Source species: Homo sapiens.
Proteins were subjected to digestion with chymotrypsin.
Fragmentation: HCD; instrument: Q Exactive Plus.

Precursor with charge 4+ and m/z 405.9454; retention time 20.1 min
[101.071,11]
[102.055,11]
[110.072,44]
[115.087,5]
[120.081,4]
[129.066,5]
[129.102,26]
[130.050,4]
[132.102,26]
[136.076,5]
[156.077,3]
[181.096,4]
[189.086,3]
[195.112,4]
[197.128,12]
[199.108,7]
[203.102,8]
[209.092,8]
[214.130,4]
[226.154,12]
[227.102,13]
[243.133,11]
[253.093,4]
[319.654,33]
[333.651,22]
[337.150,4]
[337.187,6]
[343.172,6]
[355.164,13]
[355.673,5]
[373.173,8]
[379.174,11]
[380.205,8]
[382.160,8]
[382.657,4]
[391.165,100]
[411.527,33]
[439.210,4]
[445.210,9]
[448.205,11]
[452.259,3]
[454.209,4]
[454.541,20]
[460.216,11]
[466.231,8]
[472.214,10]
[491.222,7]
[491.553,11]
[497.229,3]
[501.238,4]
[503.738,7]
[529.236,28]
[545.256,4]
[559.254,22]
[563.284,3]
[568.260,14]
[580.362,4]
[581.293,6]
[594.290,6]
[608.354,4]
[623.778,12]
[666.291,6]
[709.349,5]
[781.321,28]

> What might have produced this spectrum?
1. RGEEGHDPKEPEQL (0.99)

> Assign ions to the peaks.
Q immonium at 101.071, E immonium at 102.055, H immonium at 110.072, y(1) at 132.102, internal EP-28 at 199.108, internal EP-18 at 209.092, b(2) at 214.130, internal PK at 226.154, internal EP at 227.102, y(2)-17 at 243.133, internal HD at 253.093, b(6)^2 at 333.651, b(3) at 343.172, b(10)^3 at 379.174, b(7)-18^2 at 382.160, b(7)^2 at 391.165, b(11)^3 at 411.527, b(4)-18 at 454.209, b(12)^3 at 454.541, b(4) at 472.214, b(13)^3 at 497.229, a(5) at 501.238, b(9)^2 at 503.738, b(5) at 529.236, b(10)-18^2 at 559.254, b(10)^2 at 568.260, internal PKEPE at 581.293, b(6) at 666.291, internal PKEPEQ at 709.349, b(7) at 781.321

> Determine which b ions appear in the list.
b2, b3, b4, b5, b6, b7, b9, b10, b11, b12 and b13.

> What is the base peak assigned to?
The ion b(7)^2 accounts for m/z 391.165: the first 7 residues (RGEEGHD), charge 2+.

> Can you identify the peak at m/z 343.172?
m/z 343.172: b(3), the first 3 residues (RGE), charge 1+.